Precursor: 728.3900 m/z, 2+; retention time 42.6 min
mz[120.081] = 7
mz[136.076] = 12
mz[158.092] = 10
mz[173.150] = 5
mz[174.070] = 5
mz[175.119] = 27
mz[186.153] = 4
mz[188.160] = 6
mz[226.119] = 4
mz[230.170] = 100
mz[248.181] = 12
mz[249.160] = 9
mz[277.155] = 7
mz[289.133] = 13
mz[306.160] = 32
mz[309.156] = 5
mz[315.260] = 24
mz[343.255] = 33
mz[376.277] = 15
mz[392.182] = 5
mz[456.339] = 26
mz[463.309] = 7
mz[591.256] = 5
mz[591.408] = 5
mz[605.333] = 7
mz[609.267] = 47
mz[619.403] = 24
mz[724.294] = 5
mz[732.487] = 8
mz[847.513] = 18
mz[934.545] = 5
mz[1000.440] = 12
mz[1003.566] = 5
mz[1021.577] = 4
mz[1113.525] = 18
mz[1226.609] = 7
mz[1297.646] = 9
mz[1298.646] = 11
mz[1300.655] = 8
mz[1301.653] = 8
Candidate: (tmt)-ILYLDSSEMR, probability 0.99
Mods: a TMT 6/10/11-plex tag on the N-terminus
Theoretical neutral mass: 1454.7642 Da
Mass error: +0.9 ppm
Source protein: Extended synaptotagmin-1 (Esyt1, Q9Z1X1)
Position in protein: 587-596
Order not fixed by the main ion series: none
Ions assigned:
mz[120.081] = 7 (unassigned)
mz[136.076] = 12 (immonium Y)
mz[158.092] = 10 (y1-NH3)
mz[173.150] = 5 (unassigned)
mz[174.070] = 5 (unassigned)
mz[175.119] = 27 (y1)
mz[186.153] = 4 (unassigned)
mz[188.160] = 6 (unassigned)
mz[226.119] = 4 (unassigned)
mz[230.170] = 100 (whole tag)
mz[248.181] = 12 (unassigned)
mz[249.160] = 9 (internal-LY-CO)
mz[277.155] = 7 (internal-LY)
mz[289.133] = 13 (y2-NH3)
mz[306.160] = 32 (y2)
mz[309.156] = 5 (unassigned)
mz[315.260] = 24 (a1)
mz[343.255] = 33 (b1)
mz[376.277] = 15 (unassigned)
mz[392.182] = 5 (internal-YLD)
mz[456.339] = 26 (b2)
mz[463.309] = 7 (unassigned)
mz[591.256] = 5 (y5-H2O)
mz[591.408] = 5 (a3)
mz[605.333] = 7 (unassigned)
mz[609.267] = 47 (y5)
mz[619.403] = 24 (b3)
mz[724.294] = 5 (y6)
mz[732.487] = 8 (b4)
mz[847.513] = 18 (b5)
mz[934.545] = 5 (b6)
mz[1000.440] = 12 (y8)
mz[1003.566] = 5 (b7-H2O)
mz[1021.577] = 4 (b7)
mz[1113.525] = 18 (y9)
mz[1226.609] = 7 (unassigned)
mz[1297.646] = 9 (unassigned)
mz[1298.646] = 11 (unassigned)
mz[1300.655] = 8 (unassigned)
mz[1301.653] = 8 (unassigned)

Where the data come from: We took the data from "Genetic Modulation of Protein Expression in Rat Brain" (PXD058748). organism=Rattus norvegicus. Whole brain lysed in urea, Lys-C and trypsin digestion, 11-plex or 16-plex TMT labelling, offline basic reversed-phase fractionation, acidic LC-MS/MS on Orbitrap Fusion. Sample conditions: material: whole brain. enzyme=trypsin. Which instrument and fragmentation? Orbitrap Fusion and HCD.